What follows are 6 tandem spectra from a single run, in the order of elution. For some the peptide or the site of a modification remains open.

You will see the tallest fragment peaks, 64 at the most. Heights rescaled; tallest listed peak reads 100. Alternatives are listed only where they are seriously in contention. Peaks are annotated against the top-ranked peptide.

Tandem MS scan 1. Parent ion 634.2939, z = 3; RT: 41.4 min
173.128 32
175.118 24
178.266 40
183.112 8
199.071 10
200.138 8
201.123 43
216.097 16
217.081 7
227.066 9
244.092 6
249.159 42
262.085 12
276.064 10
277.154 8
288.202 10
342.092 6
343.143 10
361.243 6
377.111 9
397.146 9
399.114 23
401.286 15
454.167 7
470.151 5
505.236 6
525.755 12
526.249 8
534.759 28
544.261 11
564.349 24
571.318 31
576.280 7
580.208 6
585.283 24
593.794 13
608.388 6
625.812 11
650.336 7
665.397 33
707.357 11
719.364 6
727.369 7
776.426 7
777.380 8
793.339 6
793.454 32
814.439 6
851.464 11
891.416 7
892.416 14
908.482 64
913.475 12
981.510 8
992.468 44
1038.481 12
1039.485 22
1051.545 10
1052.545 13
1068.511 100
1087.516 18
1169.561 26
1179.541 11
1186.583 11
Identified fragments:
y6: 727.369
y8: 913.475
y9: 1087.516
y9++: 544.261
y10: 1186.583
y10++: 593.794
y11++: 650.336
y12++: 707.357
y10-NH3: 1169.561
y10-NH3++: 585.283
b2-H2O: 227.066
b3-H2O: 342.092
b4-H2O: 399.114
b5-H2O: 470.151
a2: 217.081
First choice: EDDGANIVC(pam)SVNHESLK (uncertain)

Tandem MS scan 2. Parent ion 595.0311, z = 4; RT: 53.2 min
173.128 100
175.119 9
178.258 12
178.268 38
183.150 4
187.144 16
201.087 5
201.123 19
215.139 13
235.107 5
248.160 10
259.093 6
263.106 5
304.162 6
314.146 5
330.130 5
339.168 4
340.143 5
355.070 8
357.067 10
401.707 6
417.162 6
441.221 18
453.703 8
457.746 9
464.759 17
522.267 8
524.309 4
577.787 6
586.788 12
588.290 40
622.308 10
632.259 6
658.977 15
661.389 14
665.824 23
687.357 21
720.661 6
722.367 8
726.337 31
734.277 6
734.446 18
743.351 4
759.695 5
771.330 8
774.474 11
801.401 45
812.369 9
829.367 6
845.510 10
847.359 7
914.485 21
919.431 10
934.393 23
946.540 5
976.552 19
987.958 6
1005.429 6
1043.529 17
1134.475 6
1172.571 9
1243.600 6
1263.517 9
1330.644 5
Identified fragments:
y1: 175.119
y2: 304.162
y3: 441.221
y4: 588.290
y5: 687.357
y6: 801.401
y7: 914.485
y7++: 457.746
y8: 1043.529
y8++: 522.267
y9: 1172.571
y9++: 586.788
y10: 1243.600
y10++: 622.308
y11: 1330.644
y11++: 665.824
y12++: 722.367
y15++: 919.431
y16++: 987.958
y16+++: 658.977
y18+++: 726.337
b2: 201.123
b7: 771.330
b8: 934.393
y9-H2O++: 577.787
a2: 173.128
int. AE: 201.087
int. EE: 259.093
int. AEE: 330.130
int. MAH: 340.143
int. SAEE: 417.162
First choice: TVMAHGC(pam)YLSAEELNVFHER (favoured)

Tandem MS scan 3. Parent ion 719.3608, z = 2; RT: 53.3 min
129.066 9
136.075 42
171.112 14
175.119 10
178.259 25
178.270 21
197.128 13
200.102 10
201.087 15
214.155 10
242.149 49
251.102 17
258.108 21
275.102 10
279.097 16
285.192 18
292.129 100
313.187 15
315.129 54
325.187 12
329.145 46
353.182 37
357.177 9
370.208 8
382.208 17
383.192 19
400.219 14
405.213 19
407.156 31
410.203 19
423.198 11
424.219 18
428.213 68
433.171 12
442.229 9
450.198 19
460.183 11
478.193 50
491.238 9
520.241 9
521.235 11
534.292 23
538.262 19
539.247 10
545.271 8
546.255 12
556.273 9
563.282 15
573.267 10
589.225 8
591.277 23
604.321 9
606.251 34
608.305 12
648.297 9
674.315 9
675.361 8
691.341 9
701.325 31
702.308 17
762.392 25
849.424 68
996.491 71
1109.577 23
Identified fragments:
y1: 175.119
y4: 491.238
y5: 604.321
y6: 675.361
y7: 762.392
y8: 849.424
y9: 996.491
y10: 1109.577
b2: 201.087
b3: 329.145
b4: 442.229
b4-H2O: 424.219
First choice: AEQLFSSALC(pam)AAR (favoured)

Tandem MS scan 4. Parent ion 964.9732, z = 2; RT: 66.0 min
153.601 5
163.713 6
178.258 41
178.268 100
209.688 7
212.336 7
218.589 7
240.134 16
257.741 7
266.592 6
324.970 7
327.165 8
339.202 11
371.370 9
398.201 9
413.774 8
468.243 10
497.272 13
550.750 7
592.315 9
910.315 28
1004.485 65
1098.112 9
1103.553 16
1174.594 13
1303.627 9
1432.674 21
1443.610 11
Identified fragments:
y5: 592.315
y8: 1004.485
y9: 1103.553
y10: 1174.594
y11: 1303.627
y12: 1432.674
b4: 327.165
b5: 398.201
b6: 497.272
int. PAA: 240.134
int. PAAV: 339.202
int. PAAVE: 468.243
First choice: ASPAAVEEAVPEWASC(pam)LK (outside chance)

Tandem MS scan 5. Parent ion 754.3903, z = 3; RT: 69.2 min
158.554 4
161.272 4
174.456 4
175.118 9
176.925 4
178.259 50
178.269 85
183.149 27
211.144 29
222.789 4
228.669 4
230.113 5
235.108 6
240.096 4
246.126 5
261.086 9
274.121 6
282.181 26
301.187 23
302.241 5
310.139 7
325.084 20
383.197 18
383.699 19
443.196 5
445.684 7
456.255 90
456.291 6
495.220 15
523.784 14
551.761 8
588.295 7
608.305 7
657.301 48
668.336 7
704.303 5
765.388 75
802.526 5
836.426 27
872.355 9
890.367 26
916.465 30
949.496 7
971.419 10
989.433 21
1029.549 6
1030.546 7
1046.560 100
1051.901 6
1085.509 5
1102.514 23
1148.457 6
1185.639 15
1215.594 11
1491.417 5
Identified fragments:
y1: 175.118
y4: 456.255
y6: 668.336
y7: 765.388
y7++: 383.197
y8: 836.426
y10: 1046.560
y10++: 523.784
b2: 274.121
b8: 704.303
b10: 890.367
b11: 989.433
b12: 1102.514
b13: 1215.594
b10-H2O: 872.355
b11-H2O: 971.419
a2: 246.126
int. LP-CO: 183.149
int. LP: 211.144
int. GAT: 230.113
int. PLA: 282.181
int. PPD: 310.139
First choice: C(pam)VGSGGATEGVLLPLAPPDPSPR (favoured)

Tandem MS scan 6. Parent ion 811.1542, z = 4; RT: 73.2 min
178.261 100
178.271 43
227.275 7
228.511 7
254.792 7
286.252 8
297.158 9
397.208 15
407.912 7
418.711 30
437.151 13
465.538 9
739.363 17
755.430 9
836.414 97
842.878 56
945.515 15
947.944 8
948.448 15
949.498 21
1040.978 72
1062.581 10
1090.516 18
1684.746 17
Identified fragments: nothing assigned
First choice: unidentified

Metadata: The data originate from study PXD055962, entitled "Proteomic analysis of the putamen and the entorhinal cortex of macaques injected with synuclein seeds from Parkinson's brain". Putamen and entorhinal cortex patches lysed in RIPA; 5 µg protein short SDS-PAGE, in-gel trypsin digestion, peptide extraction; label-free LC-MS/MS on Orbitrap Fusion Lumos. Sample conditions: organism: Papio (baboon). Peptides were produced with trypsin as the protease. Mass spectrometer: Orbitrap Fusion Lumos. Fragmentation method: HCD.